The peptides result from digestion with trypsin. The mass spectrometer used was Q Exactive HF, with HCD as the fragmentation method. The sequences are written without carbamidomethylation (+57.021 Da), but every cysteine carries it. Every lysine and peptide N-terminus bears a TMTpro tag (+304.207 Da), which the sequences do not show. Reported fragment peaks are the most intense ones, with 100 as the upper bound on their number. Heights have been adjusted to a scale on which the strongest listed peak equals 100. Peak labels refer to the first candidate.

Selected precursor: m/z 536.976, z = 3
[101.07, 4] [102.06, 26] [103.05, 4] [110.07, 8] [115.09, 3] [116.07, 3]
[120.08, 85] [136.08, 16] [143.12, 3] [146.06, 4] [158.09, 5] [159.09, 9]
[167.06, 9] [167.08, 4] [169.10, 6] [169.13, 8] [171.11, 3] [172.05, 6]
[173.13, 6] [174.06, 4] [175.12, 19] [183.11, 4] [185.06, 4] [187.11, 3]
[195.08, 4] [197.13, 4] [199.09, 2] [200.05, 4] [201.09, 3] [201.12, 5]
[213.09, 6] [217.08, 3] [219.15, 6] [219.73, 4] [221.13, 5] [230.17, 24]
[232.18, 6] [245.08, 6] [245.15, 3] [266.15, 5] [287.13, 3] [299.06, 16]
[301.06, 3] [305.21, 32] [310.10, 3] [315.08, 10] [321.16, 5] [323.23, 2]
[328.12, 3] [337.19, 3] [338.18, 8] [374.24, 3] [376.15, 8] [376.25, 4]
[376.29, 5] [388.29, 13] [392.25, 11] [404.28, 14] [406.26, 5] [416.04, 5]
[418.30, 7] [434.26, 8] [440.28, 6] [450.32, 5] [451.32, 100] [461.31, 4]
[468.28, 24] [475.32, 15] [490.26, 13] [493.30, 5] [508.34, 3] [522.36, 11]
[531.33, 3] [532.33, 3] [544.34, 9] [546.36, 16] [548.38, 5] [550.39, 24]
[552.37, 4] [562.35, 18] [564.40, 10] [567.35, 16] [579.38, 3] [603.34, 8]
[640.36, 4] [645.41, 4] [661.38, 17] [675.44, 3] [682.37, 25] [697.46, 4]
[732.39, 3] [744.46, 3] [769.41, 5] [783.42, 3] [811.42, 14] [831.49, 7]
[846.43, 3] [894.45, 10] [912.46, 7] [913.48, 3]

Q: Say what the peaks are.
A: [(451.32, "y1 +K"), (550.39, "y2 +V"), (697.46, "y3 +F"), (468.28, "b1 +Y"), (567.35, "b2 +V"), (682.37, "b3 +D"), (811.42, "b4 +E"), (912.46, "b5 +T"), (894.45, "b5-H2O"), (440.28, "a1"), (783.42, "a4"), (102.06, "imm E"), (120.08, "imm F"), (136.08, "imm Y"), (305.21, "intact tag")]

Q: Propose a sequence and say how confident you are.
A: YVDETFVK (99%)

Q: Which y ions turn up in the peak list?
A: y1, y2 and y3.